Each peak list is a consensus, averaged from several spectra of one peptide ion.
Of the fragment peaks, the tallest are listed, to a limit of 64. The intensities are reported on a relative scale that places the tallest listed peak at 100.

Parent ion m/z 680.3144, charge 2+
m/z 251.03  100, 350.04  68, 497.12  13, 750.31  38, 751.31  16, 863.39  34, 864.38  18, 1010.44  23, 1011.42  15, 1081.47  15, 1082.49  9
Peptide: DYAFIEFSDPR 90%
PTMs: none | Theoretical neutral mass: 1358.6143 Da | Backbone bonds with an ion: 4 of 10
Peak assignments: 750.31 = y6+ | 863.39 = y7+ | 1010.44 = y8+ | 1081.47 = y9+ | 350.04 = b3+ | 497.12 = b4+ | 251.03 = a2+ | 751.31 = y6+ iso1 | 864.38 = y7+ iso1 | 1011.42 = y8+ iso1 | 1082.49 = y9+ iso1

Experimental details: Biological source: Zea mays. Fragmentation by HCD. Fragment tolerance: 0.5 m/z.